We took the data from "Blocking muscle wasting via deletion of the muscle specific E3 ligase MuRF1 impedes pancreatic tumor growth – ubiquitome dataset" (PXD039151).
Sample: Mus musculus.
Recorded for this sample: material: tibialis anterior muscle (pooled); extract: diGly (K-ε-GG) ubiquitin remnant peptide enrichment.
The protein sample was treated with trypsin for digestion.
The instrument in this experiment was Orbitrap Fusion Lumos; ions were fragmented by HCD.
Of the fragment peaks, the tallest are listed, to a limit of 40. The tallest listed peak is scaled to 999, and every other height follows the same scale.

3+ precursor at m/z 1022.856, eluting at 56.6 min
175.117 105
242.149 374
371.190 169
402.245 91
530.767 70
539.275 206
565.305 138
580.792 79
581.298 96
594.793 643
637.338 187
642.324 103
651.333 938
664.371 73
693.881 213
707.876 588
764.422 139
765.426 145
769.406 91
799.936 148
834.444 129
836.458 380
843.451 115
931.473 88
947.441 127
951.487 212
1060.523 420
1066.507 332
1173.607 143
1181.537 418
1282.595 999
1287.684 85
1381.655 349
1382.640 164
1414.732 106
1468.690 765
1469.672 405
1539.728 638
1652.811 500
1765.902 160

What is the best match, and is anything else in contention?
IQEFKGGYHQLIIASVTDDDATVYQVR
Probability correct: 0.99

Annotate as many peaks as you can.
y1 (175.12) | b2 (242.15) | b3 (371.19) | y3 (402.25) | b9^2 (530.77) | y4 (565.31) | b10^2 (594.79) | b11-18^2 (642.32) | b11^2 (651.33) | y5 (664.37) | b12^2 (707.88) | b13^2 (764.42) | y6 (765.43) | b14^2 (799.94) | b15-18^2 (834.44) | y7 (836.46) | b15^2 (843.45) | y17-17^2 (931.47) | y8 (951.49) | b9 (1060.52) | y9 (1066.51) | y21-18^2 (1173.61) | y10 (1181.54) | y11 (1282.60) | y12 (1381.66) | b12 (1414.73) | y13 (1468.69) | y14 (1539.73) | y15 (1652.81) | y16 (1765.90)

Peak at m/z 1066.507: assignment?
Assignment for m/z 1066.507: y9, i.e. the last 9 residues (DDATVYQVR), charge 1+.

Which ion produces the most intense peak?
Peak m/z 1282.595 -> y11: the last 11 residues (TDDDATVYQVR), charge 1+.